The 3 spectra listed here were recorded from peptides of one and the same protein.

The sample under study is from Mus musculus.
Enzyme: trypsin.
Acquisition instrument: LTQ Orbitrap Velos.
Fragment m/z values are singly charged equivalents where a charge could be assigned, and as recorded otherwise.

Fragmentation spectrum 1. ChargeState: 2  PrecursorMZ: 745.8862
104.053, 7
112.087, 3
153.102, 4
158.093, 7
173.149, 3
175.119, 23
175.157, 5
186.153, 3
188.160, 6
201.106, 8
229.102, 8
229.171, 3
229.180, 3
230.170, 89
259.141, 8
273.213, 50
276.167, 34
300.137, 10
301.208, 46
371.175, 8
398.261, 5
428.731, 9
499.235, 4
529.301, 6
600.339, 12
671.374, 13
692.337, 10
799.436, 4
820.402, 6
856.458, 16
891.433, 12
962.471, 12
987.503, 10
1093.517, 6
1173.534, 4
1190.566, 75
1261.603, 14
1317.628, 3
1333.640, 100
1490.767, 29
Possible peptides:
#1 [+229.1629]-APMAAQGMVETR | almost certain, 99%
Peak labels: 175.119 -> y1 +R | 276.167 -> y2 +T | 692.337 -> y6 | 820.402 -> y7 +Q | 891.433 -> y8 +A | 962.471 -> y9 +A | 1093.517 -> y10 +M | 1190.566 -> y11 +P | 301.208 -> b1 +[+229.1629]-A | 398.261 -> b2 +P | 529.301 -> b3 +M | 600.339 -> b4 +A | 671.374 -> b5 +A | 799.436 -> b6 +Q | 856.458 -> b7 +G | 987.503 -> b8 +M | 158.093 -> y1-NH3 | 259.141 -> y2-NH3 | 1173.534 -> y11-NH3 | 273.213 -> a1 | 1490.767 -> parent | 201.106 -> internal PM-CO | 229.102 -> internal PM | 300.137 -> internal PMA | 371.175 -> internal PMAA | 499.235 -> internal PMAAQ | 104.053 -> imm(M) | 112.087 -> imm(R-NH3) | 230.170 -> intact tag

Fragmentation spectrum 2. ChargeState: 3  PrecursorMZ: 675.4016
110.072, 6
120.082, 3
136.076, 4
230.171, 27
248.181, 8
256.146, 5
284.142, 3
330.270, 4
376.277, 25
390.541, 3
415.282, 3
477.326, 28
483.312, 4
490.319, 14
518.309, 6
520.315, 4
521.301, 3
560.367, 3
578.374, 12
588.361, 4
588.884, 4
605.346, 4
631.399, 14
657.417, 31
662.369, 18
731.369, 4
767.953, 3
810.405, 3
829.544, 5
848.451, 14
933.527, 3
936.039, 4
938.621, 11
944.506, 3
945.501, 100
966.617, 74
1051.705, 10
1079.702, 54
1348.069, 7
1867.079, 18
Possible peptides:
#1 [+229.1629]-EK[+229.1629]LHIPWGDNK[+229.1629] | almost certain, 99%
Peak labels: 376.277 -> y1 +K[+229.1629] | 490.319 -> y2 +N | 605.346 -> y3 +D | 662.369 -> y4 +G | 848.451 -> y5 +W | 945.501 -> y6 +P | 415.282 -> b3^2 +[+229.1629]-EK[+229.1629]L | 966.617 -> b4 +H | 1079.702 -> b5 +I | 588.884 -> b6^2 +P | 938.621 -> a4 | 1051.705 -> a5 | 256.146 -> internal PW-CO | 284.142 -> internal PW | 110.072 -> imm(H) | 230.171 -> intact tag

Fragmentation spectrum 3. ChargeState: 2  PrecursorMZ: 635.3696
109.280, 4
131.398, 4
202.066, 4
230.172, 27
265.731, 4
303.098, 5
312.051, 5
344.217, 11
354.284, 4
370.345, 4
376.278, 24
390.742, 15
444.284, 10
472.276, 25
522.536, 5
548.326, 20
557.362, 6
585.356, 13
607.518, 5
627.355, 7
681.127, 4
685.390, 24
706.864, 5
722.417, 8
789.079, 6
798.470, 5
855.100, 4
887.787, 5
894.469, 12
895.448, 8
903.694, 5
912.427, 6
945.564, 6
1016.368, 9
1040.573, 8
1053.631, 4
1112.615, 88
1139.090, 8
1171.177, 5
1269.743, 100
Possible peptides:
#1 [+229.1629]-NQLHGDK[+229.1629] | almost certain, 99%
Peak labels: 376.278 -> y1 +K[+229.1629] | 548.326 -> y3 +GD | 685.390 -> y4 +H | 798.470 -> y5 +L | 344.217 -> b1 +[+229.1629]-N | 472.276 -> b2 +Q | 585.356 -> b3 +L | 722.417 -> b4 +H | 894.469 -> b6 +GD | 444.284 -> a2 | 557.362 -> a3 | 1269.743 -> parent | 230.172 -> intact tag

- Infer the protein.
  Guanine nucleotide-binding protein subunit alpha-13 (Gna13, P27601).

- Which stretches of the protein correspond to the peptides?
  EKLHIPWGDNK (104-114), NQLHGDK (115-121), APMAAQGMVETR (129-140).

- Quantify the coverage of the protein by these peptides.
  Coverage 8% (30/377 residues).